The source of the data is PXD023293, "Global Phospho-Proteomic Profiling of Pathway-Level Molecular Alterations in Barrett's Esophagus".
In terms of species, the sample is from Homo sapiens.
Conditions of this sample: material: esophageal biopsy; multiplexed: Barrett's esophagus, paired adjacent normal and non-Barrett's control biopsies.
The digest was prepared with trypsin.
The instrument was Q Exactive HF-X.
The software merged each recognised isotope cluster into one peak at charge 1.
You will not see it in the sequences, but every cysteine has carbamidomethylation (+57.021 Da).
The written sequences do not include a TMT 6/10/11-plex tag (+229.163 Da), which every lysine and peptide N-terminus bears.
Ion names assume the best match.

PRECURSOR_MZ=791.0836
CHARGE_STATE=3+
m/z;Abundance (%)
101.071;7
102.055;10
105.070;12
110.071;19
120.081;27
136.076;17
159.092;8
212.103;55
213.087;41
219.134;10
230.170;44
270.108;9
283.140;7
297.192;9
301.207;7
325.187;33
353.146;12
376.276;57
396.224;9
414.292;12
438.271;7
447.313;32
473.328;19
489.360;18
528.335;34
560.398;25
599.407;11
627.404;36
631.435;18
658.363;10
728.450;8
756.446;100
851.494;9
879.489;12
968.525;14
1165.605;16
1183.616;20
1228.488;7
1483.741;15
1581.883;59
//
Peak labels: y2 = 219.134, b1 = 301.207, b2 = 414.292, b3 = 528.335, b4 = 627.404, b5 = 756.446, b7 = 968.525, b10 = 1183.616, b10-H2O = 1165.605, a4 = 599.407, a5 = 728.450, int(PDG) = 270.108, int(APN) = 283.140, int(PNI) = 325.187, int(LAPN) = 396.224, int(PNII) = 438.271, imm. E = 102.055, intact tag = 230.170
Candidate: ALNVEPDGTGLTCSLAPNIIS (90%)
Calculated mass: 2370.2304 Da
Error: -0.6 ppm
Explained intensity: 44%
Backbone bonds with an ion: 8 of 20
Organism: Homo sapiens
Precursor neutral mass: 2370.229 Da
Peptide ends: one end was not made by the enzyme